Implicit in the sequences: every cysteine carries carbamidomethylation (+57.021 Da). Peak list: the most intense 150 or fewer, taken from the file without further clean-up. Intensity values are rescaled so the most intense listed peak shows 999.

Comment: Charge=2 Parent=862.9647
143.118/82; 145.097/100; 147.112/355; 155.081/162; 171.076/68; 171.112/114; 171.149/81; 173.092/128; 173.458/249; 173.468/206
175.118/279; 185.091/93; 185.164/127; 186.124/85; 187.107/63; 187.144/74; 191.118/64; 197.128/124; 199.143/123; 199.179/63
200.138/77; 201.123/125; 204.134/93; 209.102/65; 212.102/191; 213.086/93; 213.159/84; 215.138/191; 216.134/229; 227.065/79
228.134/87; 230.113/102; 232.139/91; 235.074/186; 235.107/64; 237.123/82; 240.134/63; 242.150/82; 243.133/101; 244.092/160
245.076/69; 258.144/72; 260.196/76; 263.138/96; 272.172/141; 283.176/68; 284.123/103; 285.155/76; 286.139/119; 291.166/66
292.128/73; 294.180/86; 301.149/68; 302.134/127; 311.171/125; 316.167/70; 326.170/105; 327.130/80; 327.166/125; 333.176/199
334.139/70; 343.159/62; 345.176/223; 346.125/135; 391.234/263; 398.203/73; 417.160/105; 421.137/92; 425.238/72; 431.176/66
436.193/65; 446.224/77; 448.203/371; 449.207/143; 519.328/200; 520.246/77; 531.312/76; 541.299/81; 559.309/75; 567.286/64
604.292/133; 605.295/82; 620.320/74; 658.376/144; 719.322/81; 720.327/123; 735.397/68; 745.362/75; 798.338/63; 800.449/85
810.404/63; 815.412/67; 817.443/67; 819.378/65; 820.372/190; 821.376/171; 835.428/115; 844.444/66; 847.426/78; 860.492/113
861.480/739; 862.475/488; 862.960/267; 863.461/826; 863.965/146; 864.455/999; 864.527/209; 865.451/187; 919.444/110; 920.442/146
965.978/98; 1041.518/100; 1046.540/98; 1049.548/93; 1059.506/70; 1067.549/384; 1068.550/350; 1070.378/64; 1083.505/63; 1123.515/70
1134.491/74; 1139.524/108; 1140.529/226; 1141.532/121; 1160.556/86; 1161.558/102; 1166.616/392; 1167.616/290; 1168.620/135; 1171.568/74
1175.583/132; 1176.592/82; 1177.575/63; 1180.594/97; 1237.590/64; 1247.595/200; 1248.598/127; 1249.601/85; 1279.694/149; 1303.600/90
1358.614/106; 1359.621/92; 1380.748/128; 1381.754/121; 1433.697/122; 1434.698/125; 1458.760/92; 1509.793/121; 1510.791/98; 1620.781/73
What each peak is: 147.112 [y1 +K] | 294.180 [y2 +F] | 391.234 [y3 +P] | 519.328 [y4 +K] | 735.397 [y6 +TD] | 1067.549 [y9 +GFQ] | 1166.616 [y10 +V] | 1279.694 [y11 +I] | 1380.748 [y12 +T] | 1509.793 [y13 +E] | 216.134 [b2 +SK] | 345.176 [b3 +E] | 446.224 [b4 +T] | 559.309 [b5 +I] | 658.376 [b6 +V] | 1049.548 [y9-H2O] | 327.166 [b3-H2O] | 541.299 [b5-H2O] | 531.312 [a5] | 862.960 [prec++] | 1068.550 [y9 isotope] | 1167.616 [y10 isotope] | 1168.620 [y10 2nd isotope] | 1381.754 [y12 isotope] | 1510.791 [y13 isotope]
Sequence: SKETIVGFQTDKPFK, probability 0.99
Modified residues: none | Molecular formula: C79H125N19O24 | Monoisotopic mass: 1723.9145 Da | Error: +0.2 ppm | Bonds covered: 10 of 14 | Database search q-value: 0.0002

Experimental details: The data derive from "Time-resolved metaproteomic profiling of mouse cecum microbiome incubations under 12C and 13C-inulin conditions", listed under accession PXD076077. Proteins were proteolysed with trypsin. Fragmentation by HCD; spectra measured on Orbitrap Fusion.